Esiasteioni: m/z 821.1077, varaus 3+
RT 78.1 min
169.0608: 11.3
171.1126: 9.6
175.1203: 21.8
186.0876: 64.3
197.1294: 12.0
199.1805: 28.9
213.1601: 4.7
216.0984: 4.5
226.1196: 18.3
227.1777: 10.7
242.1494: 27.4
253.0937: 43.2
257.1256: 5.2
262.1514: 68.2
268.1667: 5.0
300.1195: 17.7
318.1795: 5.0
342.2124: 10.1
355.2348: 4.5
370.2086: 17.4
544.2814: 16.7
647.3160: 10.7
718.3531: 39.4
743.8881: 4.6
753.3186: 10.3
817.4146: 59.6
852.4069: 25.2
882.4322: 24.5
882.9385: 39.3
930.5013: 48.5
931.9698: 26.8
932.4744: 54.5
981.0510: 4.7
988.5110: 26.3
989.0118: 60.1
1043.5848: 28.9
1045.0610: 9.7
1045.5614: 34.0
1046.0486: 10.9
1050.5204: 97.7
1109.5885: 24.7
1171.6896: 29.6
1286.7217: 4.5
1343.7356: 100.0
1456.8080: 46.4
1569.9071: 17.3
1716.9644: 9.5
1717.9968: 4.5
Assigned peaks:
175.12: y1 +R
262.15: y2 +S
647.32: y6
718.35: y7 +A
817.41: y8 +V
930.50: y9 +I
1043.58: y10 +L
1171.69: y11 +K
1286.72: y12 +D
1343.74: y13 +G
1456.81: y14 +I
1569.91: y15 +L
1716.96: y16 +F
186.09: b2 +NA
169.06: b2-NH3
171.11: internal-IG
199.18: internal-LI-CO
213.16: internal-IV
216.10: internal-AGS
227.18: internal-LI
Assignment: NAGSTAATAFLIGDKLIVANVGDSR
Chance of being right: 99%
Molecular formula: C106H177N31O36
Monoisotopic mass: 2460.2973 Da
Precursor error: +1.6 ppm
Share of listed intensity explained: 49%
Backbone bonds with an ion: 14 of 24
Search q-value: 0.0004
Protein: Probable protein phosphatase 2C 11 (At1g43900, Q8VZN9)
Location: 213-237
Neutral mass: 2460.301 Da

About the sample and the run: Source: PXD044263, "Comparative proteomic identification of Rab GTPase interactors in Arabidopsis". Species: Arabidopsis thaliana. Conditions of this sample: strain: Col-0; material: roots; treatment: naphthyl acetic acid; dose: 5 µM; time: 3 days after treatment (17 days growth); medium: 0.3x Murashige and Skoog, 1% sucrose, liquid; extract: anti-GFP co-immunoprecipitation of crosslinked microsomes. Enzyme used for proteolysis: trypsin. Analysis was carried out on Q Exactive.